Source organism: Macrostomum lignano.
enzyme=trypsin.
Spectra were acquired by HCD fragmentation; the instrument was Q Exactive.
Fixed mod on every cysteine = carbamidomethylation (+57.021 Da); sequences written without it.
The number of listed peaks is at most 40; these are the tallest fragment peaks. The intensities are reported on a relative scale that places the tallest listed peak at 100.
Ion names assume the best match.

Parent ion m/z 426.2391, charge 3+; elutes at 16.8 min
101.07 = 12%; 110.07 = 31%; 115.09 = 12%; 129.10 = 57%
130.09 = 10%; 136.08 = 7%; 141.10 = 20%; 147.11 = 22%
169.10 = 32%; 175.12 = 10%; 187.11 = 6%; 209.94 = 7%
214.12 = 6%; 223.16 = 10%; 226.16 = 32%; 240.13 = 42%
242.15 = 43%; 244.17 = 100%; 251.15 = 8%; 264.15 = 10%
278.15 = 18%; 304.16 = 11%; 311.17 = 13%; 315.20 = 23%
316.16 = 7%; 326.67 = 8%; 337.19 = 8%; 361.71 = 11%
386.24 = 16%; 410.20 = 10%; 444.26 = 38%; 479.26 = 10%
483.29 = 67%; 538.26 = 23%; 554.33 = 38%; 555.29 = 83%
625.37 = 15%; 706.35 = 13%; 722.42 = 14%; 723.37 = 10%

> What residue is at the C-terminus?
That is lysine (K).

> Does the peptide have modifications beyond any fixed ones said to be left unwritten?
No.

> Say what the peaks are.
101.07  imm Q
129.10  y1-H2O
130.09  y1-NH3
141.10  internal PA-CO
147.11  y1
169.10  internal PA
214.12  b4^2
226.16  b2
240.13  internal PAA
242.15  y5^2
244.17  y2
278.15  b5^2
311.17  internal AAPA
315.20  y3
326.67  b6^2
337.19  internal PAAP
361.71  y8^2
386.24  y4
410.20  b4-NH3
479.26  internal PAAPAA
483.29  y5
538.26  b5-NH3
554.33  y6
555.29  b5
625.37  y7
706.35  b7-NH3
722.42  y8
723.37  b7

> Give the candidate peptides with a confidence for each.
KPSNQPAAPAAPK, 0.99

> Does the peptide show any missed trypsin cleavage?
Zero missed sites.

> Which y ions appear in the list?
y1, y2, y3, y4, y5, y6, y7 and y8.

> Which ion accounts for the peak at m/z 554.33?
m/z 554.33 is y6: the last 6 residues (APAAPK), charge 1+.

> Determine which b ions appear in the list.
b2, b4, b5, b6 and b7.